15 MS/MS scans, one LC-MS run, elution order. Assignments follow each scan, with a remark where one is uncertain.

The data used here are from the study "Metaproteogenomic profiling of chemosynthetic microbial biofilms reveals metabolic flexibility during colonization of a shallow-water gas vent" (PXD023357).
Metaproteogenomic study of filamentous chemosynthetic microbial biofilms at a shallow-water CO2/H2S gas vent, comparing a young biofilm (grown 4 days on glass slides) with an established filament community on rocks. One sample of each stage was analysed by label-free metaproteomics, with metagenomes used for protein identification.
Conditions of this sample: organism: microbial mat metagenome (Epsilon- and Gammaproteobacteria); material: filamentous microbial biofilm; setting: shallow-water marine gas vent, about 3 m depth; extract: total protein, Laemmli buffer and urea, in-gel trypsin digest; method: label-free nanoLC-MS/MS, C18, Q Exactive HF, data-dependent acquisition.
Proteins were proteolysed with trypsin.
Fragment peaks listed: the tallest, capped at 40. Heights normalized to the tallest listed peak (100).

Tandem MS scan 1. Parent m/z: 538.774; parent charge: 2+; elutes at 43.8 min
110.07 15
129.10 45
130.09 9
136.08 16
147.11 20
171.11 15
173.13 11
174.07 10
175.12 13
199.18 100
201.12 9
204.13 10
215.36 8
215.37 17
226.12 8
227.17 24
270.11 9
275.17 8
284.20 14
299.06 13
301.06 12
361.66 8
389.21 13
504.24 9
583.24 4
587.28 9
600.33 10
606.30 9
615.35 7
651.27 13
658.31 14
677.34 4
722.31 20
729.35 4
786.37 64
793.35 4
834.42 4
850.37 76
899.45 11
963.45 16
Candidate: ILGASMDNAGK
Chance of being right: 99%
Could also be: none
Peak labels:
- 129.10: y1-H2O
- 130.09: y1-NH3
- 147.11: y1
- 171.11: int(LG)
- 199.18: a2
- 204.13: y2
- 227.17: b2
- 275.17: y3
- 284.20: b3
- 361.66: y7 2+
- 389.21: y4
- 504.24: y5
- 722.31: y7
- 793.35: y8
- 850.37: y9
- 963.45: y10

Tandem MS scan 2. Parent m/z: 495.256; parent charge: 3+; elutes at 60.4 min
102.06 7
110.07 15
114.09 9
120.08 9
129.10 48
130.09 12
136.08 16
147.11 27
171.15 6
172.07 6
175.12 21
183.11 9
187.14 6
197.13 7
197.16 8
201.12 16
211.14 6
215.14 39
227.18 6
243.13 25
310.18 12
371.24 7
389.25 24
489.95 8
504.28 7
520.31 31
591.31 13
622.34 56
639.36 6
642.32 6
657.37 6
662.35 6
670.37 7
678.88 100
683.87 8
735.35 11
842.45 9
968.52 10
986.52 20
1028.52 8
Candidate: none found

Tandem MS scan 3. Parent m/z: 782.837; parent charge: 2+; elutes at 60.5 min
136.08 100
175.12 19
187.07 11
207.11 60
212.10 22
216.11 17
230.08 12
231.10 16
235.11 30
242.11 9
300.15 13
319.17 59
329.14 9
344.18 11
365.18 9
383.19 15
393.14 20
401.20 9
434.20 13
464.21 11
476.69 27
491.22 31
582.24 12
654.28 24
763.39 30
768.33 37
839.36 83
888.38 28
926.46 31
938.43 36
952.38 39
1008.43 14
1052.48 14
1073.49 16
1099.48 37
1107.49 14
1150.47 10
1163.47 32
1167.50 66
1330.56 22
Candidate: EGLTPNPC(+57.02)VM(+15.99)C(+57.02)NR with an M+1 precursor
Chance of being right: 50%
Could also be: none
Peak labels:
- 175.12: y1
- 187.07: b2
- 300.15: b3
- 383.19: b4-H2O
- 401.20: b4
- 476.69: y7 2+
- 582.24: y9 2+
- 888.38: y7-CH4SO
- 952.38: y7
- 1099.48: y9-CH4SO
- 1163.47: y9

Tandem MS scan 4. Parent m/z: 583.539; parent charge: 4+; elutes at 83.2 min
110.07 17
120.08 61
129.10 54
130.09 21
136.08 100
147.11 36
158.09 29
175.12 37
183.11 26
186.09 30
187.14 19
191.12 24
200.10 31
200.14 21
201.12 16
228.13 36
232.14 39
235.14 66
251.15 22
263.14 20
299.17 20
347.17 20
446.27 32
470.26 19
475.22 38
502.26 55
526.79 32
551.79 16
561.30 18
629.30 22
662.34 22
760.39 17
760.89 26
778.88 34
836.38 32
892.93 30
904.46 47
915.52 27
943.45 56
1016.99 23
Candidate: none found

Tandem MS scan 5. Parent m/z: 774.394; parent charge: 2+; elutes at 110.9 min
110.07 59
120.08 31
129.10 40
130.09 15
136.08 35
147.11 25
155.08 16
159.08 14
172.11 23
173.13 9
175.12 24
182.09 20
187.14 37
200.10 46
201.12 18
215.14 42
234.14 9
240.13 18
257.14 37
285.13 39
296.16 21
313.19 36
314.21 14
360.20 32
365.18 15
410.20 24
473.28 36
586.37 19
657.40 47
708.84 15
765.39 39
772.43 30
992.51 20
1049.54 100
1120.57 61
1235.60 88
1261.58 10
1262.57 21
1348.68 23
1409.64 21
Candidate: QALN(+0.98)AGGYDAIIGGAR
Chance of being right: 99%
Could also be: none
Peak labels:
- 136.08: Y immonium
- 172.11: a2
- 175.12: y1
- 182.09: b2-H2O
- 200.10: b2
- 296.16: b3-NH3
- 313.19: b3
- 360.20: y4
- 410.20: b4-H2O
- 473.28: y5
- 586.37: y6
- 657.40: y7
- 765.39: precursor-H2O 2+
- 772.43: y8
- 992.51: y10
- 1049.54: y11
- 1120.57: y12
- 1235.60: y13
- 1348.68: y14

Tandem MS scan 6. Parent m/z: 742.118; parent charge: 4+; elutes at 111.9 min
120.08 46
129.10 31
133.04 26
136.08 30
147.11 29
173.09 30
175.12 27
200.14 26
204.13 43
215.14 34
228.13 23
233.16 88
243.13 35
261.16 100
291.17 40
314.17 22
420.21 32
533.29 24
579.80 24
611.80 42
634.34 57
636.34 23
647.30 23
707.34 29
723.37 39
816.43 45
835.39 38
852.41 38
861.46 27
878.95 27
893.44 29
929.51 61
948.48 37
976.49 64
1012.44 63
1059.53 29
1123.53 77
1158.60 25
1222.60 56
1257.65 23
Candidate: IEAVQ(+0.98)KEGETSKADIVGPVC(+57.02)ESGDFLGK with an M+1 precursor
Chance of being right: 90%
Could also be: none
Peak labels:
- 120.08: F immonium
- 129.10: y1-H2O
- 133.04: C(cam) immonium
- 147.11: y1
- 204.13: y2
- 215.14: a2
- 243.13: b2
- 314.17: b3
- 420.21: b8-NH3 2+
- 636.34: y6
- 723.37: y7
- 835.39: y8-NH3
- 852.41: y8
- 878.95: b17 2+
- 1012.44: y9

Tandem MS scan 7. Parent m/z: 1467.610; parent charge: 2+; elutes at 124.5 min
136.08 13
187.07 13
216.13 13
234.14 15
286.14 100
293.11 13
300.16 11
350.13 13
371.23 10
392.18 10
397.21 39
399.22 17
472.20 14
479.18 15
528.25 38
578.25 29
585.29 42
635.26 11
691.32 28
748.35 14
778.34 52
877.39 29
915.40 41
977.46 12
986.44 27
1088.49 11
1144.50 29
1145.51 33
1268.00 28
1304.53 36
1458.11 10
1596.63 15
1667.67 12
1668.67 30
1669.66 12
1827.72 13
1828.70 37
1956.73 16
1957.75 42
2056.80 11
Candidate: SDVVGEYEVEC(+57.02)AEYC(+57.02)GTAHSYMYSK
Chance of being right: 90%
Could also be: none
Peak labels:
- 136.08: Y immonium
- 187.07: int(GE)
- 216.13: y2-H2O
- 234.14: y2
- 286.14: int(VGE)
- 293.11: int(EY)
- 350.13: int(GEY)
- 392.18: int(YEV)
- 397.21: y3
- 479.18: int(GEYE)
- 528.25: y4
- 691.32: y5
- 778.34: y6
- 915.40: y7
- 986.44: y8
- 1144.50: y10
- 1145.51: y10 iso1
- 1304.53: y11
- 1596.63: y13
- 1667.67: y14
- 1827.72: y15
- 1956.73: y16

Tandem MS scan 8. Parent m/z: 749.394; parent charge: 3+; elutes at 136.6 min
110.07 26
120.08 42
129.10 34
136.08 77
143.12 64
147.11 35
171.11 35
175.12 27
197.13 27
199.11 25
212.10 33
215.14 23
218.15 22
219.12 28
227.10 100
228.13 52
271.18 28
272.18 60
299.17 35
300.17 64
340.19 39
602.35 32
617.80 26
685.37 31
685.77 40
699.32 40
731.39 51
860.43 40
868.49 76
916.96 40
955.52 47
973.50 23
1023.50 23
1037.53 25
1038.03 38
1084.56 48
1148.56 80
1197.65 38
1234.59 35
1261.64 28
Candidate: GLGALGYTLHLPDEEDRFLK with an M+2 precursor
Chance of being right: 90%
Could also be: none
Peak labels:
- 110.07: H immonium
- 120.08: F immonium
- 129.10: y1-H2O
- 136.08: Y immonium
- 143.12: a2
- 147.11: y1
- 171.11: b2
- 228.13: b3
- 271.18: a4
- 299.17: b4
- 916.96: y15 2+
- 973.50: y16 2+
- 1037.53: y18 2+
- 1038.03: y18 2+ iso1
- 1148.56: y9
- 1261.64: y10

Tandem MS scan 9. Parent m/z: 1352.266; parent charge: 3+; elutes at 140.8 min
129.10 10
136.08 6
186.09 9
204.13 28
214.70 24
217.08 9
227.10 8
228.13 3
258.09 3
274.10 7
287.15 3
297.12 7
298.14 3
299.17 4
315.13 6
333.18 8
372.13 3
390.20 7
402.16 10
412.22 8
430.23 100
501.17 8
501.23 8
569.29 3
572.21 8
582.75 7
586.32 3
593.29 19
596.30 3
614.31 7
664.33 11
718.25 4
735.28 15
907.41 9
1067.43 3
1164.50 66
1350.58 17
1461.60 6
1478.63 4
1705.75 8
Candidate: VSEGQLC(+57.02)DYSGMDYEKIEELGGIQWPC(+57.02)NEAYPEGK with an M+3 precursor
Chance of being right: 90%
Could also be: none
Peak labels:
- 129.10: y1-H2O
- 136.08: Y immonium
- 186.09: int(GQ)
- 204.13: y2
- 217.08: int(SE)
- 227.10: int(PE)
- 228.13: int(LGG)
- 258.09: int(PC(+57.02))
- 274.10: int(SEG)
- 297.12: int(EGQ-H2O)
- 298.14: b3-H2O
- 299.17: int(GQL)
- 315.13: int(EGQ)
- 333.18: y3
- 372.13: int(PC(+57.02)N)
- 402.16: int(SEGQ)
- 412.22: y4-H2O
- 430.23: y4
- 501.17: int(PC(+57.02)NE)
- 501.23: b5
- 572.21: int(PC(+57.02)NEA)
- 582.75: y10 2+
- 586.32: a6
- 593.29: y5
- 596.30: b6-H2O
- 614.31: b6
- 664.33: y6
- 735.28: int(PC(+57.02)NEAY)
- 907.41: y8
- 1164.50: y10
- 1350.58: y11
- 1461.60: y12-NH3
- 1478.63: y12
- 1705.75: y15

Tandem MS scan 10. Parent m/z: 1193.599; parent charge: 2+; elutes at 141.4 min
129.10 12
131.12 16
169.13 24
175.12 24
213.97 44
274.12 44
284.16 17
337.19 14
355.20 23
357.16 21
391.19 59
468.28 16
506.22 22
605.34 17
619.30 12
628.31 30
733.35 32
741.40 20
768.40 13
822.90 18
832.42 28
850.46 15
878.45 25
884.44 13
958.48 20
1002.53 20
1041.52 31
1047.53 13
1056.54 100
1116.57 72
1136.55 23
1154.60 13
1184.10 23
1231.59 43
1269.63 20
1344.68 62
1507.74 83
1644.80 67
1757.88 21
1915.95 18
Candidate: IC(+57.02)PVSALHYLDNGIVNIDSER with an M+1 precursor
Chance of being right: 99%
Could also be: none
Peak labels:
- 175.12: y1
- 274.12: b2
- 284.16: int(PVS)
- 355.20: int(PVSA)
- 357.16: int(C(+57.02)PV)
- 391.19: y3
- 468.28: int(PVSAL)
- 506.22: y4
- 605.34: int(PVSALH)
- 619.30: y5
- 628.31: b6
- 733.35: y6
- 741.40: b7
- 822.90: y14 2+
- 832.42: y7
- 850.46: a8
- 878.45: b8
- 958.48: y17 2+
- 1002.53: y9
- 1041.52: b9
- 1047.53: y19-H2O 2+
- 1056.54: y19 2+
- 1116.57: y10
- 1136.55: y20 2+
- 1154.60: b10
- 1184.10: precursor-H2O 2+
- 1231.59: y11
- 1269.63: b11
- 1344.68: y12
- 1507.74: y13
- 1644.80: y14
- 1757.88: y15
- 1915.95: y17

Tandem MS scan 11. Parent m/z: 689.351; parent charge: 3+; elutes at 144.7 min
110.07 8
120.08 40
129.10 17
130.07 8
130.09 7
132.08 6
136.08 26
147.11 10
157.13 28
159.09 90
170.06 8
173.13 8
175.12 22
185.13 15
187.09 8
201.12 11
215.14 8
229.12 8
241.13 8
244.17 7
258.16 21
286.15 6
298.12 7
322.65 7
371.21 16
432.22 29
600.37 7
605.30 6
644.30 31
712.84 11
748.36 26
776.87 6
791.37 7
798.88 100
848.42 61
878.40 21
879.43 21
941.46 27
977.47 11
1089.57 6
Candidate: not identified

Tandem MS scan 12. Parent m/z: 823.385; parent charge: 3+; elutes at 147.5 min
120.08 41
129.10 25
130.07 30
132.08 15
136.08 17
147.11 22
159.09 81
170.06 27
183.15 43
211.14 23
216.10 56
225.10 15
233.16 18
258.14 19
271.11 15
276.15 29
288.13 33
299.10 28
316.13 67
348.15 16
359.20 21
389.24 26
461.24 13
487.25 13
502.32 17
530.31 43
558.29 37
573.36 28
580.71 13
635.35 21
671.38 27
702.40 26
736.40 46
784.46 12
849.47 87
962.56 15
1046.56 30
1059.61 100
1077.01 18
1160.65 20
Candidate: no confident match

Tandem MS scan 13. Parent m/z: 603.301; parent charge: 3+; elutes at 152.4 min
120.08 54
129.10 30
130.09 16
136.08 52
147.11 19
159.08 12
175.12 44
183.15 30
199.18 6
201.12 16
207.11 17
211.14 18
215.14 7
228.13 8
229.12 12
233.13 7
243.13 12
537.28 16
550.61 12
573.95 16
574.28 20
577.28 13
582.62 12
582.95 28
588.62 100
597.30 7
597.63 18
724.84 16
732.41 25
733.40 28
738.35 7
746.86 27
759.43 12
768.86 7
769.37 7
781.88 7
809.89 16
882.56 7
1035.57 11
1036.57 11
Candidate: TGLTLLQTIYEQAYR with a calcium ion in place of two protons (+37.947 Da); the site is not settled
Chance of being right: 25%
Could also be: none
Peak labels:
- 136.08: Y immonium
- 159.08: b2
- 175.12: y1
- 537.28: y4
- 550.61: y13 3+
- 597.30: precursor-H2O 3+
- 597.63: precursor-NH3 3+
- 768.86: y12 2+
- 769.37: y12 2+ iso1

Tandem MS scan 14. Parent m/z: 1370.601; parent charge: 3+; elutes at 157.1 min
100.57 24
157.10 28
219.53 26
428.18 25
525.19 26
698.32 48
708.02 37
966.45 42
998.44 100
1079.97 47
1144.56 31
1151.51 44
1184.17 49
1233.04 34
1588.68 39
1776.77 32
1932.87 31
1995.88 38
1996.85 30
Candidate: GVDSSNPMFNTFANYYAAYPYYSHGM(+15.99)WFITQMYR with an M+1 precursor
Chance of being right: 55%
Could also be: none
Peak labels:
- 157.10: b2
- 428.18: b5-H2O
- 698.32: y5
- 966.45: y15-CH4SO 2+
- 998.44: y15 2+
- 1079.97: y16 2+
- 1144.56: y8
- 1995.88: y15

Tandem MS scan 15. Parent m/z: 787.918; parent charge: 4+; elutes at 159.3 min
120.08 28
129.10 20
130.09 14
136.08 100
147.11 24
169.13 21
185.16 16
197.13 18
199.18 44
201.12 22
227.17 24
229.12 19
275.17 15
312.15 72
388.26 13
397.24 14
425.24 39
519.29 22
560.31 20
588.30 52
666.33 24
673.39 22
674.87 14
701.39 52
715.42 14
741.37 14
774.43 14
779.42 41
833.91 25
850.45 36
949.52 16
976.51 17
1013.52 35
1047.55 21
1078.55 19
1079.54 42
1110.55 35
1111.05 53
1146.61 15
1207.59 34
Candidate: IIPVDIYLPGC(+57.02)APRPETLQYALM(+15.99)MLQK with an M+2 precursor
Chance of being right: 70%
Could also be: IIPVDIYLPGC(+57.02)APRPETLQYALMM(+15.99)LQK with an M+2 precursor (prob. 20%)
The site of the modification is ambiguous.
Peak labels (best match):
- 129.10: y1-H2O
- 130.09: y1-NH3
- 136.08: Y immonium
- 147.11: y1
- 199.18: a2
- 227.17: b2
- 275.17: y2
- 312.15: int(PVD)
- 388.26: y3
- 425.24: int(IPVD)
- 519.29: y4
- 588.30: int(PVDIY)
- 666.33: y5
- 701.39: int(PVDIYL)
- 715.42: y6-CH4SO
- 779.42: y6
- 850.45: y7
- 949.52: y8-CH4SO
- 1013.52: y8
- 1078.55: y19-CH4SO 2+
- 1110.55: y19 2+
- 1111.05: y19 2+ iso1